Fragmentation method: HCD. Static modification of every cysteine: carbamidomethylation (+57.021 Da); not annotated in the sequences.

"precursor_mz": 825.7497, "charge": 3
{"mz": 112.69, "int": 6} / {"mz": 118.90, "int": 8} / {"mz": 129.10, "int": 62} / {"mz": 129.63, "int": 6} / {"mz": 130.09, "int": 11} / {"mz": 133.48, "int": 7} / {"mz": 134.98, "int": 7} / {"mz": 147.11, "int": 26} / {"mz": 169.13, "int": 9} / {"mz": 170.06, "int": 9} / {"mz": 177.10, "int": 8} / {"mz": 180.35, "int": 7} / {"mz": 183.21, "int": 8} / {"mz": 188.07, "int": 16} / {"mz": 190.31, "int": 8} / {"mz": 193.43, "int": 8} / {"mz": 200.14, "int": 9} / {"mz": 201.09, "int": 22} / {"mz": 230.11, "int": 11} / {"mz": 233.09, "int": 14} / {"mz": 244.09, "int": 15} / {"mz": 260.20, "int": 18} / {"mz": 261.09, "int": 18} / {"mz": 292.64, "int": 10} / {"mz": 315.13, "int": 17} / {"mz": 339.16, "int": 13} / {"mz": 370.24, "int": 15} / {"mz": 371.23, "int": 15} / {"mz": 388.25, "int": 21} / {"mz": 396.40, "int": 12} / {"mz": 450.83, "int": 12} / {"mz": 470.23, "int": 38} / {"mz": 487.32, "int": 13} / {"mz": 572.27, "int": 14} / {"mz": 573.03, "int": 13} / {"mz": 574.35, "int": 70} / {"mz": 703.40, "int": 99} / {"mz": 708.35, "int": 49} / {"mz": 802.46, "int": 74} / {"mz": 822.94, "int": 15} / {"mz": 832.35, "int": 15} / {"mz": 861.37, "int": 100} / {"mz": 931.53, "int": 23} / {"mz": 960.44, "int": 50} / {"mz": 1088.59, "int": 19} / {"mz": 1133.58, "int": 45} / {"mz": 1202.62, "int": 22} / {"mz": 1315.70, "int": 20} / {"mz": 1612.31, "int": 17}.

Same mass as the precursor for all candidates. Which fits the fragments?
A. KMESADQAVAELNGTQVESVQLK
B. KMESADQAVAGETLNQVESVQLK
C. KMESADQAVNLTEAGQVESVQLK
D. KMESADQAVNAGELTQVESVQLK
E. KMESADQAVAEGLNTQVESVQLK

Candidate A. Ion types: b and y; matched: 12 for A, 9 for B, 9 for C, 9 for D and 10 for E.

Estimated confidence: 0.99
Interpreted peaks: 861.37 b8; 703.40 y6; 802.46 y7; 574.35 y5; 129.10 y1-H2O; 960.44 b9; 147.11 y1; 201.09 internal-AE; 1202.62 y11; 388.25 y3; 1315.70 y12; 1088.59 y10; 261.09 internal-ME; 260.20 y2; 315.13 internal-ADQ; 370.24 y3-H2O; 371.23 y3-NH3; 244.09 internal-DQ; 233.09 internal-ME-CO; 487.32 y4; 130.09 y1-NH3; 230.11 internal-TQ